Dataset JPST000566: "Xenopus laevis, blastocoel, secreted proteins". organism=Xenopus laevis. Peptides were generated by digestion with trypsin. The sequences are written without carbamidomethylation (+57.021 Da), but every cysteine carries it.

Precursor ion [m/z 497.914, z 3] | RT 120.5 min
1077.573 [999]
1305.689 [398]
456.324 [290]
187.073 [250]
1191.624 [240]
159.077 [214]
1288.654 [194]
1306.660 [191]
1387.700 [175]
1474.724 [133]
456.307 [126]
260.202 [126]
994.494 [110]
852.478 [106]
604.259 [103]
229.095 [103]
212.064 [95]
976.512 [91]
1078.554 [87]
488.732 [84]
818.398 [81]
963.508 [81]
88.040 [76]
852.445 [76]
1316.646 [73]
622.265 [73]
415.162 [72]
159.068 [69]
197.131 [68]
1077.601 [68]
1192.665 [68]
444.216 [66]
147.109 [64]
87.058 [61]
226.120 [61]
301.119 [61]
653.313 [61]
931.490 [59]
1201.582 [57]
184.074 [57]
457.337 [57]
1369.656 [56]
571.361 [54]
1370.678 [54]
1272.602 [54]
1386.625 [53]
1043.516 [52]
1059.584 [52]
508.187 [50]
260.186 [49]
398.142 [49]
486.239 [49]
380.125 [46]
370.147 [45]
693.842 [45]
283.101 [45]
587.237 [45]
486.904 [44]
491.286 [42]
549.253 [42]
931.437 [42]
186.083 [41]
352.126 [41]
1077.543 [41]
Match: DANNPQGSHDPVIK
Assignment confidence: 0.99
Also possible: nothing close
Modifications: none
Cleavages seen: 8 of 13
Protein: Trans-Golgi network integral membrane protein 1 (LOC108711586, A0A1L8H1U7)
Location: 161-174
Neutral mass: 1490.720 Da
Residues the ladder does not order: D1-A2, P5-Q6, G7-H9, P11-V12
Labelled peaks: 147.109 [y(1)] | 260.202 [y(2)] | 456.324 [y(4)] | 571.361 [y(5)] | 852.445 [y(8)] | 1077.573 [y(10)] | 1191.624 [y(11)] | 1305.689 [y(12)] | 653.313 [y(12)++] | 187.073 [b(2)] | 301.119 [b(3)] | 415.162 [b(4)] | 963.508 [y(9)-NH3] | 1059.584 [y(10)-H2O] | 1288.654 [y(12)-NH3] | 283.101 [b(3)-H2O] | 398.142 [b(4)-NH3] | 622.265 [b(6)-H2O] | 88.040 [a(1)] | 159.077 [a(2)] | 197.131 [PV internal] | 226.120 [PQ internal] | 229.095 [NN internal] | 87.058 [imm. N]